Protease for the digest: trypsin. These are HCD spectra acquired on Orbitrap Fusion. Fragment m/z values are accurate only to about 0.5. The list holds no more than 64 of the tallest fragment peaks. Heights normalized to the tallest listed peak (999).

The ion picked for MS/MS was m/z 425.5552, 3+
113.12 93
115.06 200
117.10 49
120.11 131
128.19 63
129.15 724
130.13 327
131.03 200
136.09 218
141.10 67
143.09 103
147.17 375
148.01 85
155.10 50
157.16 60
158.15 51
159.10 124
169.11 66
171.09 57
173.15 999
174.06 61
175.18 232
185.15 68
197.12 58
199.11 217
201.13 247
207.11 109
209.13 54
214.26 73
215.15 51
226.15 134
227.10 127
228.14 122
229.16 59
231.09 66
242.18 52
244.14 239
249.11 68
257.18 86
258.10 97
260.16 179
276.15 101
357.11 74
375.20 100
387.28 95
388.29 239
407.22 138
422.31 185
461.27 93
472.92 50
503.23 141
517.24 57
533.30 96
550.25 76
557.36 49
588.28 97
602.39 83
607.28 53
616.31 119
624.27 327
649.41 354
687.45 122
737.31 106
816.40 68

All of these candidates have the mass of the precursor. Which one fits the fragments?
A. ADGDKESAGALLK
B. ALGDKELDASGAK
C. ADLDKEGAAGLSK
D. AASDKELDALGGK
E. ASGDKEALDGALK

The answer is E.

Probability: 0.99
What each peak is:
y1: 147.17
y2: 260.16
y4: 388.29
y5: 503.23
y6: 616.31
y7: 687.45
y8: 816.40
y12^2: 602.39
b2: 159.10
b6: 588.28
y1-H2O: 129.15
y2-H2O: 242.18
b2-H2O: 141.10